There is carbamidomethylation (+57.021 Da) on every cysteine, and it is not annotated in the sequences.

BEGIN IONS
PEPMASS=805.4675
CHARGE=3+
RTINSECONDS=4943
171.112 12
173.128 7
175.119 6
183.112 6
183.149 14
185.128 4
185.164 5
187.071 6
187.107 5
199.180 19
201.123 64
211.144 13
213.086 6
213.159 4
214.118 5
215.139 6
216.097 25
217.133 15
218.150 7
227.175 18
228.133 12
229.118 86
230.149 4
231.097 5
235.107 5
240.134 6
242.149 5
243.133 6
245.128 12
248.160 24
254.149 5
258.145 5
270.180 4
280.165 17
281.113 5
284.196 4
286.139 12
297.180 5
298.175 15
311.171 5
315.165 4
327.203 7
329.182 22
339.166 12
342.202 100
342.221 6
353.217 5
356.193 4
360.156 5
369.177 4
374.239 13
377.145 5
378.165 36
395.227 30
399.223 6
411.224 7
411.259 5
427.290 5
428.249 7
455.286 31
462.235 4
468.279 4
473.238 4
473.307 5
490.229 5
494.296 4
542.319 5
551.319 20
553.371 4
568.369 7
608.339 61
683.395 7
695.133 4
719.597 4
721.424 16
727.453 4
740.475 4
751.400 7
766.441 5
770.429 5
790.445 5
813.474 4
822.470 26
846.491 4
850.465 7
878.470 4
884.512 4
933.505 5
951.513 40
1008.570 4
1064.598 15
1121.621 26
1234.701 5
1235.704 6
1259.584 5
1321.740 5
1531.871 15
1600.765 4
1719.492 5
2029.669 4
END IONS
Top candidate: DLLLLDVTPLSLGIETLGGVFTK
How sure: confident
Alternatives: none
Modified residues: none
Explained intensity: 69%
Backbone bonds with an ion: 18 of 22
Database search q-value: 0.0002
Precursor neutral mass: 2413.381 Da
Order not shown by the fragments: D1-L2, V7-T8, P9-L10, T22-K23
Annotation: y2 at 248.16, y3 at 395.23, y4 at 494.30, y5 at 551.32, y6 at 608.34, y7 at 721.42, y8 at 822.47, y9 at 951.51, y10 at 1064.60, y11 at 1121.62, y12 at 1234.70, y13 at 1321.74, y15 at 1531.87, y15^2+ at 766.44, b2 at 229.12, b3 at 342.20, b4 at 455.29, b5 at 568.37, b6 at 683.40, y2-18 at 230.15, y9-18 at 933.51, a2 at 201.12, a4 at 427.29, internal-LG at 171.11, internal-PL-28 at 183.15, internal-LL-28 at 199.18, internal-PL at 211.14, internal-ET-18 at 213.09, internal-GGV at 214.12, internal-TL at 215.14, internal-LL at 227.18, internal-LGG at 228.13, internal-ET at 231.10, internal-SLG-18 at 240.13, internal-IE at 243.13, internal-SLG at 258.15, internal-VTP-18 at 280.17, internal-LGI at 284.20, internal-VTP at 298.18, internal-LGGV at 327.20, internal-TLGG at 329.18, internal-TPLS at 399.22, internal-VTPL at 411.26, internal-PLSLG at 468.28, y12 isotope at 1235.70

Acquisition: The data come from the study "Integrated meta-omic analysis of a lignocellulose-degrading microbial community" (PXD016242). The enzyme used for digestion was trypsin. The peptide ions were fragmented by HCD; the mass spectrometer was Q Exactive.